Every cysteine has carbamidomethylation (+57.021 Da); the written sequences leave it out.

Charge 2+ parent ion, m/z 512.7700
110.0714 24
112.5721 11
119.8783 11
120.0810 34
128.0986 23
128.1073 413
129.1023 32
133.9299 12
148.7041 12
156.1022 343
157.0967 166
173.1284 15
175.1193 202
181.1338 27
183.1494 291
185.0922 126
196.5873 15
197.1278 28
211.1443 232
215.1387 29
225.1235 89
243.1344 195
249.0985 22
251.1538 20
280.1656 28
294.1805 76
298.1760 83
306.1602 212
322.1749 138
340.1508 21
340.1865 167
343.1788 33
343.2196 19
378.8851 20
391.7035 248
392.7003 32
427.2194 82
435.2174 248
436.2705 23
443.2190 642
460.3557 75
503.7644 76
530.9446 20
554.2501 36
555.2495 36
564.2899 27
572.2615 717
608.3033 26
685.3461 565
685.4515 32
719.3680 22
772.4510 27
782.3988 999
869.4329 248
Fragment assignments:
- y1 +R, 175.1193
- y2 +M, 306.1602
- y3 +H, 443.2190
- y4 +E, 572.2615
- y5 +L, 685.3461
- y5^2, 343.1788
- y6 +P, 782.3988
- y6^2, 391.7035
- y7 +S, 869.4329
- y7^2, 435.2174
- b1 +[Acetyl]-L, 156.1022
- b2 +S, 243.1344
- b3 +P, 340.1865
- b6 +LEH, 719.3680
- y4-H2O, 554.2501
- b2-H2O, 225.1235
- b3-H2O, 322.1749
- a1, 128.1073
- a2, 215.1387
- precursor-H2O^2, 503.7644
- internal SP-CO, 157.0967
- internal PL-CO, 183.1494
- internal SP, 185.0922
- internal PL, 211.1443
- internal SPL-H2O, 280.1656
- internal SPL, 298.1760
- internal SPLE, 427.2194
- imm(H), 110.0714
Peptide matches:
* [Acetyl]-LSPLEHMR 90%
Matched intensity: 91%
Bonds covered: 7 of 7
Protein's organism: Homo sapiens
Order not fixed by the main ion series: none

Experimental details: Species: Homo sapiens. Proteolysis: trypsin. The peptide ions were fragmented by HCD.